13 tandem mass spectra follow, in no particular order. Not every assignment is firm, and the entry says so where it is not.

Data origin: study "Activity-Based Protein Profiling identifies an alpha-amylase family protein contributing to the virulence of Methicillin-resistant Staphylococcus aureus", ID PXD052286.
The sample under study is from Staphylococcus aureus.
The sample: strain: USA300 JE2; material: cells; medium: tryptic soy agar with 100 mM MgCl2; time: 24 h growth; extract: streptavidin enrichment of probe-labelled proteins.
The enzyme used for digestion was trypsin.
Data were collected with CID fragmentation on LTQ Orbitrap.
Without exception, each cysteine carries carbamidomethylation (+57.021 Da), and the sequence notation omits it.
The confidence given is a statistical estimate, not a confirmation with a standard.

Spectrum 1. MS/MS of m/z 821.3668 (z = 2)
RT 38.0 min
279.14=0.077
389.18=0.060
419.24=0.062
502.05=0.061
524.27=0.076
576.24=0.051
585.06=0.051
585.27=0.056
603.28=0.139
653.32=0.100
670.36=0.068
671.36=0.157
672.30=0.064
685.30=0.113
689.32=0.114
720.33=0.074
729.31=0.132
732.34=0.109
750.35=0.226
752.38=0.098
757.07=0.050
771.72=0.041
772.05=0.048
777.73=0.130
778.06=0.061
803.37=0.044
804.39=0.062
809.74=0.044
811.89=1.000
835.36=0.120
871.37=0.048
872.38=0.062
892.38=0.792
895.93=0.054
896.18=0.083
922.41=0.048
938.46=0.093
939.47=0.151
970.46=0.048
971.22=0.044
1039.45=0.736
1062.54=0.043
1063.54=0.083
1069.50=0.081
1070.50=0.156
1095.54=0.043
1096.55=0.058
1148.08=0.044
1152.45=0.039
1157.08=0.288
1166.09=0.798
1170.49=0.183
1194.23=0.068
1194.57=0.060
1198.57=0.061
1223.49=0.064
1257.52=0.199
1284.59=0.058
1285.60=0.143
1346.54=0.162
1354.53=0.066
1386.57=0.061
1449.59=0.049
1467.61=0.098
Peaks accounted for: y3+ at 419.24, y6+ at 720.33, y7+ at 835.36, y8+ at 892.38, y9+ at 1039.45, y10+ at 1170.49, y11+ at 1257.52, y12+ at 1386.57, y13++ at 729.31, b6+ at 603.28, b7+ at 750.35, b11+ at 1152.45, b12+ at 1223.49, b13+ at 1354.53, b14+ at 1467.61, b6-H2O+ at 585.27, b7-H2O+ at 732.34, b14-H2O+ at 1449.59
Proposed sequence: ALAESMFGDDDAMIR
Match confidence: almost certain, 99%
Cleavages seen: 12 of 14; From protein: ATP-dependent Clp protease ATP-binding subunit ClpC (clpC, Q99W78); Protein's organism: Staphylococcus aureus

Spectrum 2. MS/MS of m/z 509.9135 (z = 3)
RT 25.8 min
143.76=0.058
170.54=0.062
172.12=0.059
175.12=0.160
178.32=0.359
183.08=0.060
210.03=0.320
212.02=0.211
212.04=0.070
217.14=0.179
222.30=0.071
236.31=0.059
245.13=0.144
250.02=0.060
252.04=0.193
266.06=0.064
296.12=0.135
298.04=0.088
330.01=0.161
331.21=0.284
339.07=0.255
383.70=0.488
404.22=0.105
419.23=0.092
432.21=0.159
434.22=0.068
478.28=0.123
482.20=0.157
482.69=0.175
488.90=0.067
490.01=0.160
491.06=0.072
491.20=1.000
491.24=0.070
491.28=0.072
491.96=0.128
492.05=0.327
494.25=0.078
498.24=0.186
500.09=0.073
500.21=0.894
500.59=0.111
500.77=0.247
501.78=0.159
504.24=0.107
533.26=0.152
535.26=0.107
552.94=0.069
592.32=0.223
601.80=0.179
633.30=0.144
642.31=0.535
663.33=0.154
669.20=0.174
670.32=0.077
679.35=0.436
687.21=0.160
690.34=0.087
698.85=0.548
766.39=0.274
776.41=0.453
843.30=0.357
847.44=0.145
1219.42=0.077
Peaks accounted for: y4+ at 404.22, y5+ at 533.26, y11++ at 642.31, y12++ at 698.85, b2+ at 245.13, b7++ at 434.22, b8++ at 498.24, y11-H2O++ at 633.30, y12-NH3++ at 690.34, b6-H2O+ at 663.33, a2+ at 217.14, precursor-NH3+++ at 504.24
Proposed sequence: MLEHLGWQEAADK
Match confidence: highly likely, 90%
Cleavages seen: 5 of 12; From protein: Isocitrate dehydrogenase [NADP] (icd, P65099); Protein's organism: Staphylococcus aureus

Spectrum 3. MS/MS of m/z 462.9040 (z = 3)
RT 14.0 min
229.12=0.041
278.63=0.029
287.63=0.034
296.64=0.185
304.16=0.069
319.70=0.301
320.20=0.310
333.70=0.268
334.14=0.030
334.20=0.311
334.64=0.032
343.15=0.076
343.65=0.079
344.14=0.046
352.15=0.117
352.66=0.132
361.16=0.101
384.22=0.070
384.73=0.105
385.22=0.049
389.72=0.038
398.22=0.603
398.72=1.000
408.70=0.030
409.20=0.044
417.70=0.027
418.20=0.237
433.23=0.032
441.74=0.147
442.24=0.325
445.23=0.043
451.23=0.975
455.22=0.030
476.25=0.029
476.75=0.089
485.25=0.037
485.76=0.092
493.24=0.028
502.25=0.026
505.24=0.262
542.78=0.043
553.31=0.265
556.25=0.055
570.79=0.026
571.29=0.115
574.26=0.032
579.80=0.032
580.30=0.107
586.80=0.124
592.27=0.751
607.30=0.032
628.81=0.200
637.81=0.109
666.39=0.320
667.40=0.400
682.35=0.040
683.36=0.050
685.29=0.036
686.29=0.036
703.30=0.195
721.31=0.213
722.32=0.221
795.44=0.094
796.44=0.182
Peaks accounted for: y2+ at 304.16, y3+ at 418.20, y4+ at 505.24, y5+ at 592.27, y5++ at 296.64, y6+ at 721.31, y6++ at 361.16, y7++ at 417.70, y10++ at 579.80, b2+ at 229.12, b3+ at 385.22, b5+ at 553.31, b6+ at 666.39, b6++ at 333.70, b7+ at 795.44, b7++ at 398.22, b8++ at 441.74, b9++ at 485.25, y5-H2O+ at 574.26, y5-H2O++ at 287.63, y6-H2O+ at 703.30, y6-H2O++ at 352.15, y7-H2O++ at 408.70, y10-H2O++ at 570.79, b9-H2O++ at 476.25
Proposed sequence: LDRPAIESSNER
Match confidence: almost certain, 99%
Cleavages seen: 8 of 11; From protein: Probable malate:quinone oxidoreductase 2 (mqo2, P65424); Protein's organism: Staphylococcus aureus

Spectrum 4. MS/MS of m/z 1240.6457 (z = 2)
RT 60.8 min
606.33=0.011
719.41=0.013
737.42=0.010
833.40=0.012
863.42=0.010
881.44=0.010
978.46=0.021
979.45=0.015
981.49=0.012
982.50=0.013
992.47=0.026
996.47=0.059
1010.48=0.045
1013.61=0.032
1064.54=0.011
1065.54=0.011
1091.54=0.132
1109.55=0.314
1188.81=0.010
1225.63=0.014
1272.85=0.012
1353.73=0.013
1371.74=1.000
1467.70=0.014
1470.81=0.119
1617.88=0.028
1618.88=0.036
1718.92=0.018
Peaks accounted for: y9+ at 1013.61, y12+ at 1371.74, y13+ at 1470.81, y14+ at 1617.88, y15+ at 1718.92, b7+ at 863.42, b8+ at 1010.48, b9+ at 1109.55, b12+ at 1467.70, y12-H2O+ at 1353.73, b8-H2O+ at 992.47, b9-H2O+ at 1091.54, y14+ iso1 at 1618.88
Proposed sequence: LYIDEQTFVPCTPLGIMEILK
Match confidence: highly likely, 90%
Cleavages seen: 5 of 20; From protein: Bifunctional protein FolD (folD, Q99V34); Protein's organism: Staphylococcus aureus

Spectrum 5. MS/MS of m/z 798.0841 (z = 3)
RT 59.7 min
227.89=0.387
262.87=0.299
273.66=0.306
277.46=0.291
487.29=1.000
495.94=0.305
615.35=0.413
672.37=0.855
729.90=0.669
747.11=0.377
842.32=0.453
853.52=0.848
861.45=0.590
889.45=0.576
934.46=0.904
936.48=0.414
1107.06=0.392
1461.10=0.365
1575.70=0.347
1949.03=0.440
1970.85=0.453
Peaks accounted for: y5+ at 487.29, y6+ at 615.35, y7+ at 672.37, y9+ at 934.46, b8+ at 853.52
Proposed sequence: QLSILNAIVEDYVDFGQPVGSK
Match confidence: about even, 60%

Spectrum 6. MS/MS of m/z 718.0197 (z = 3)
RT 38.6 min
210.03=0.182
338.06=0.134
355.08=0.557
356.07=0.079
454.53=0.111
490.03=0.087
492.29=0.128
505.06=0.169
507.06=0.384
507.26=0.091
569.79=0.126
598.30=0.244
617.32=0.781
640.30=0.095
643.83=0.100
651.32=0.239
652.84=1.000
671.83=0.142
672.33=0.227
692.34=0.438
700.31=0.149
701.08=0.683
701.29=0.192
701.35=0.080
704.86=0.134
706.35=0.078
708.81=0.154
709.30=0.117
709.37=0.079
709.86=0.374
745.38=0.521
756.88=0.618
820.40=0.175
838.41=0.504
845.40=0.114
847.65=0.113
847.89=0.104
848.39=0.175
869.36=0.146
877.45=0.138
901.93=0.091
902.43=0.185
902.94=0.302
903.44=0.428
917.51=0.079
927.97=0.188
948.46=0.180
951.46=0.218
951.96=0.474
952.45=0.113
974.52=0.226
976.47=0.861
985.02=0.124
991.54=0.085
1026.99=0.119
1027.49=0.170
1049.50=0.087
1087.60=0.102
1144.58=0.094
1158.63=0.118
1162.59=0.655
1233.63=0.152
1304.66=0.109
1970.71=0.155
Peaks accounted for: y10++ at 569.79, y11++ at 598.30, y12++ at 671.83, y14++ at 756.88, y15++ at 838.41, y16++ at 902.94, y17++ at 976.47, y17+++ at 651.32, y18++ at 1026.99, b5+ at 640.30, y12++ iso1 at 672.33, y16++ iso1 at 903.44, y18++ iso1 at 1027.49
Proposed sequence: VTFEYGLFGGVNDQLEHAR
Match confidence: highly likely, 90%
Cleavages seen: 8 of 18; From protein: Probable dual-specificity RNA methyltransferase RlmN (rlmN, Q99UQ0); Protein's organism: Staphylococcus aureus

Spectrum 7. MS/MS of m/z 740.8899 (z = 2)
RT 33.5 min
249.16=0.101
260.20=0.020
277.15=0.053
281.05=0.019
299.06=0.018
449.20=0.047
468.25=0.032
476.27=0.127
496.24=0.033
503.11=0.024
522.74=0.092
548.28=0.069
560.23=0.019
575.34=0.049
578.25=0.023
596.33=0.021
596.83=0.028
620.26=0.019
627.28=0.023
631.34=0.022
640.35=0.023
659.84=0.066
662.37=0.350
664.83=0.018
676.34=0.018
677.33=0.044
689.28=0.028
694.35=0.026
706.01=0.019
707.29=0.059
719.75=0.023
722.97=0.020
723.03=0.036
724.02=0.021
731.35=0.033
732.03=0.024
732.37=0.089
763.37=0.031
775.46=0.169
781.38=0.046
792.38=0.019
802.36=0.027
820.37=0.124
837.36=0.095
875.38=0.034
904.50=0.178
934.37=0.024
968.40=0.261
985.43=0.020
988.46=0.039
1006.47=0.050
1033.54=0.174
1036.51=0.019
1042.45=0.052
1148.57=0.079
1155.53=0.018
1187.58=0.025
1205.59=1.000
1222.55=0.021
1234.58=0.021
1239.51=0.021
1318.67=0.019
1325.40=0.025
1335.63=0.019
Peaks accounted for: y9+ at 985.43, y10+ at 1042.45, y11+ at 1155.53, y9-NH3+ at 968.40, precursor-NH3++ at 732.37
Proposed sequence: VILIGGTEYAGEMK
Match confidence: about even, 60%

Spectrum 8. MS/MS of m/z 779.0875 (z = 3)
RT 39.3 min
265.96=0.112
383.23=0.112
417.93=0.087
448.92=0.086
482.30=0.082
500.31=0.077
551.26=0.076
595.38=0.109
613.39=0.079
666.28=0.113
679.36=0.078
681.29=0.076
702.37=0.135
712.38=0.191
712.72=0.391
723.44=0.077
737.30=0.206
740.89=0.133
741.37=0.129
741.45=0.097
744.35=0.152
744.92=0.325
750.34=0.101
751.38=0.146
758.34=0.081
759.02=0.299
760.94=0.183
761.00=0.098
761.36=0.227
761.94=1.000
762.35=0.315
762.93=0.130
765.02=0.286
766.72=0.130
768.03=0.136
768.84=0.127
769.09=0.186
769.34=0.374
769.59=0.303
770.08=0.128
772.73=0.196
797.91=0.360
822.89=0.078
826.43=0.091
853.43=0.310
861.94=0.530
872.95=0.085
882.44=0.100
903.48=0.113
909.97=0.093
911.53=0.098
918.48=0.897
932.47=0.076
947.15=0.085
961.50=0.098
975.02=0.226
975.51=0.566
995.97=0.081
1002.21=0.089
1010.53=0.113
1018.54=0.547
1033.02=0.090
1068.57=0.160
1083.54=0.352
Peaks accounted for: y10+ at 1068.57, y14++ at 740.89, y15++ at 797.91, y16++ at 861.94, y17++ at 918.48, y18++ at 975.02, y19++ at 1018.54, y19+++ at 679.36, y20+++ at 712.38, b5+ at 500.31, b6+ at 613.39, b7+ at 741.45, y16-NH3++ at 853.43, y17-NH3++ at 909.97, b5-H2O+ at 482.30, b7-H2O+ at 723.44, y20+++ iso1 at 712.72
Proposed sequence: SLVSLLQNSEPVAASEDHVLVK
Match confidence: highly likely, 90%
Cleavages seen: 8 of 21

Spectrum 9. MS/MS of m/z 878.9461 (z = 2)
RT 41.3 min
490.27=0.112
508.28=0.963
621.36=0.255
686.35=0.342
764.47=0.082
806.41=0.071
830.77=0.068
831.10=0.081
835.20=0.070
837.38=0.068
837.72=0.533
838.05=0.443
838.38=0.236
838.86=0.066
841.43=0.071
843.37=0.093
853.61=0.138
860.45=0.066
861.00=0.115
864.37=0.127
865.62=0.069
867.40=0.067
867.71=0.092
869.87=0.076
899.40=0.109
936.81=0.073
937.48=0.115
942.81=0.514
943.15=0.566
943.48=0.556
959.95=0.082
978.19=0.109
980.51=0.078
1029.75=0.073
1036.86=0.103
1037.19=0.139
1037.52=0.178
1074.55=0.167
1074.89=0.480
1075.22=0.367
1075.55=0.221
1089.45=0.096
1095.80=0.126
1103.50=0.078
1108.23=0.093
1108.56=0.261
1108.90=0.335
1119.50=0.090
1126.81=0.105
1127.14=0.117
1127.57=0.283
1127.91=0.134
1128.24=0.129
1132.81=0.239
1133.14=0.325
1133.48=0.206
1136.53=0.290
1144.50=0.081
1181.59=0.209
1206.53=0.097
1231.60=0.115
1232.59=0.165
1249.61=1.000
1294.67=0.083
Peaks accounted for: y4+ at 508.28, y5+ at 621.36, y8+ at 980.51, y10+ at 1181.59, y11+ at 1294.67, b10+ at 1136.53, b11+ at 1249.61, y4-H2O+ at 490.27, b10-NH3+ at 1119.50, b11-H2O+ at 1231.60, b11-NH3+ at 1232.59
Proposed sequence: ADYIISNMEVIPTYK
Match confidence: highly likely, 90%
Cleavages seen: 5 of 14; From protein: 4,4'-diaponeurosporene oxygenase (crtP, Q99R73); Protein's organism: Staphylococcus aureus

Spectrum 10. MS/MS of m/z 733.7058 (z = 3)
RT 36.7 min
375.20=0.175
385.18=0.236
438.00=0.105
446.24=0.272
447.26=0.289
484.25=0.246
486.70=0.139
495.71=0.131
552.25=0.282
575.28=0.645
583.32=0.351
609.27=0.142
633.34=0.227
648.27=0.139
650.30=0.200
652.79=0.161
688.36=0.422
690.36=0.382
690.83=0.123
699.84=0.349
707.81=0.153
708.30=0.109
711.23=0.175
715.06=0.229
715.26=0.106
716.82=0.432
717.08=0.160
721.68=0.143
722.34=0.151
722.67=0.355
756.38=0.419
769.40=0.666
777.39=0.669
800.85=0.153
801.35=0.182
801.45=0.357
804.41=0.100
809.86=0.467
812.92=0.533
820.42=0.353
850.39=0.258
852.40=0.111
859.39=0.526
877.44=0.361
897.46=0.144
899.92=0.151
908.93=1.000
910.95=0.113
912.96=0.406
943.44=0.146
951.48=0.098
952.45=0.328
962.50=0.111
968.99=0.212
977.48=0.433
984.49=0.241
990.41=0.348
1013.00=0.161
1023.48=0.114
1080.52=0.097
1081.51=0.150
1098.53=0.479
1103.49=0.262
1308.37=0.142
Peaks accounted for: y3+ at 375.20, y4+ at 446.24, y5+ at 575.28, y6+ at 688.36, y7+ at 801.45, b10+ at 984.49, b13++ at 650.30, b14++ at 699.84, b15++ at 756.38, b16++ at 812.92, b17++ at 877.44, b18++ at 912.96, b19++ at 977.48, b20++ at 1013.00, b14-H2O++ at 690.83, b16-NH3++ at 804.41
Proposed sequence: FHGGSATNIVADEVILEAEAR
Match confidence: highly likely, 90%
Cleavages seen: 9 of 20

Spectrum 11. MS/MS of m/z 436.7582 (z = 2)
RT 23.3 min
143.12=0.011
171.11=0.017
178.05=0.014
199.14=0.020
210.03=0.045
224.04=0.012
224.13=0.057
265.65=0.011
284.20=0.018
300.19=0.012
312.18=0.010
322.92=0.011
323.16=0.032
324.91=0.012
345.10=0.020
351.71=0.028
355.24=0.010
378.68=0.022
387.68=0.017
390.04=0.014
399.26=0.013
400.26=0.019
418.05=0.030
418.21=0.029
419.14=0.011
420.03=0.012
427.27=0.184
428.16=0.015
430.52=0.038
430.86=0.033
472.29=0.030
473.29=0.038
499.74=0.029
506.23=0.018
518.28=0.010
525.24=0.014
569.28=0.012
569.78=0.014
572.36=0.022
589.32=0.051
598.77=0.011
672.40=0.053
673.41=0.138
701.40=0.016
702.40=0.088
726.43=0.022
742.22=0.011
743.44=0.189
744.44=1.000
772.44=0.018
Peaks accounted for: y4+ at 518.28, y5+ at 589.32, y6+ at 702.40, y6++ at 351.71, b2+ at 171.11, b3+ at 284.20, b4+ at 355.24, a2+ at 143.12
Proposed sequence: GIIAEEIK
Match confidence: highly likely, 90%
Cleavages seen: 3 of 7

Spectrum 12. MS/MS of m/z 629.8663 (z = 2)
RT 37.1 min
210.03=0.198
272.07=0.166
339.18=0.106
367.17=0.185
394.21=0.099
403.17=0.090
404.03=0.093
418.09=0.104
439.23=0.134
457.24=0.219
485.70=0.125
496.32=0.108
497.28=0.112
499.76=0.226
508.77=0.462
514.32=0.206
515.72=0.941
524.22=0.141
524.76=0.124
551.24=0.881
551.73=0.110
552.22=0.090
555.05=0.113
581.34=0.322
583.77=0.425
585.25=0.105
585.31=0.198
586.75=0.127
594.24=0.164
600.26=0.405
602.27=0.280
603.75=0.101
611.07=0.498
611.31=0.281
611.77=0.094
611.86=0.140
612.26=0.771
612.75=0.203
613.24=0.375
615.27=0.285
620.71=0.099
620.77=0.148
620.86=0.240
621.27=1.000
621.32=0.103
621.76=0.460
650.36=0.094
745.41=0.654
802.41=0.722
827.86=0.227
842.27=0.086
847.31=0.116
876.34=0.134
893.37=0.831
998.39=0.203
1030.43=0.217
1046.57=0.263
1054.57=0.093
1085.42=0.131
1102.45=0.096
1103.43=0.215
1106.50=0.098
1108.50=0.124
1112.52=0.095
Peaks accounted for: y6+ at 745.41, y9+ at 1046.57, b5+ at 514.32, b5-H2O+ at 496.32, precursor-H2O++ at 620.86
Proposed sequence: VLSTIIDELQK
Match confidence: about even, 60%

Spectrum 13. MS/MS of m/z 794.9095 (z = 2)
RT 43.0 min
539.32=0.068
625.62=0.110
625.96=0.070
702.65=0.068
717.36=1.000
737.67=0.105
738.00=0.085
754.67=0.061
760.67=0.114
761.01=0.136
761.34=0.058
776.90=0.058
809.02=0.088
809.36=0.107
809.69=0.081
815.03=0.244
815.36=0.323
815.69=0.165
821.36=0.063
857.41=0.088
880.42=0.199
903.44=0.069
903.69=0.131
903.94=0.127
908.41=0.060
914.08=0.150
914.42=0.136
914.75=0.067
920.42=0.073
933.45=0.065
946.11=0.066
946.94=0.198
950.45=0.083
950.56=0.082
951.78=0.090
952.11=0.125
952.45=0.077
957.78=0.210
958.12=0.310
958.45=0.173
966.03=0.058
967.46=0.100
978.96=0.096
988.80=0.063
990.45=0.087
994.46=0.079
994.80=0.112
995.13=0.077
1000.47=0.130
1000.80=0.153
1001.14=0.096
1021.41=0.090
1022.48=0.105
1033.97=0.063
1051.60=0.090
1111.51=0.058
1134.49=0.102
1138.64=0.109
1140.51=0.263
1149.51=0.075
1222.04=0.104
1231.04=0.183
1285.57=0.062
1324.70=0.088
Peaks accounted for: y8+ at 950.56, y9+ at 1051.60, y10+ at 1138.64, y12+ at 1324.70
Proposed sequence: YTDASTYIELLATK
Match confidence: highly likely, 90%
Cleavages seen: 4 of 13; From protein: Alpha-keto-acid decarboxylase (GZ130_01170, A0ABD6JCX1); Protein's organism: Staphylococcus aureus